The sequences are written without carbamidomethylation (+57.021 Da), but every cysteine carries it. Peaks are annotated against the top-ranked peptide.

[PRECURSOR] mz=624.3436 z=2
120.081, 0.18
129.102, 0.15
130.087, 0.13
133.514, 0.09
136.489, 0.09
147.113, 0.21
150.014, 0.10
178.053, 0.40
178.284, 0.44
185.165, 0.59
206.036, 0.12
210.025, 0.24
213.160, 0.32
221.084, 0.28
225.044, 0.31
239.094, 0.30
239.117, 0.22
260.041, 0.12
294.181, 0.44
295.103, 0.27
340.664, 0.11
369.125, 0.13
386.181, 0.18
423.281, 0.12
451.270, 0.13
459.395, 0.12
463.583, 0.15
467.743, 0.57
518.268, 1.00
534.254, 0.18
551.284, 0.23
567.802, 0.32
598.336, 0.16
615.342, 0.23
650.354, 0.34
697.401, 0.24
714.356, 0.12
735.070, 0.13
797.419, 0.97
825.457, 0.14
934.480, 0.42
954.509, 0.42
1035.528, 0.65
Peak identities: 147.113: y1 +K, 294.181: y2 +F, 551.284: y4 +QE, 650.354: y5 +V, 797.419: y6 +F, 934.480: y7 +H, 467.743: y7++, 1035.528: y8 +T, 518.268: y8++, 567.802: y9++ +V, 213.160: b2 +LV, 451.270: b4 +TH, 598.336: b5 +F, 697.401: b6 +V, 825.457: b7 +Q, 954.509: b8 +E, 129.102: y1-H2O, 130.087: y1-NH3, 534.254: y4-NH3, 185.165: a2, 615.342: precursor-H2O++, 386.181: int THF, 120.081: Imm-F
Likeliest peptide: LVTHFVQEFK
Assignment confidence: confident
Molecular formula: C60H90N14O15
Precursor mass error: +1.3 ppm
Protein: Heat shock 70 kDa protein cognate 4 (Hsc70-4, P11147)
Species: Drosophila melanogaster
Residues whose order the peaks leave open: none

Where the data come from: The biological material was derived from Drosophila melanogaster. HA-tag immunoprecipitation from transfected S2 cells; SDS-PAGE, in-gel trypsin digestion, StageTip desalting; Easy-nLC 1200 C18 nanoLC, Orbitrap Fusion Lumos DDA with HCD; label-free quantification. Cleavage enzyme: trypsin. Tandem mass spectra were obtained on Orbitrap Fusion Lumos. Where isotope peaks gave a fragment's charge, it was converted to its singly charged m/z.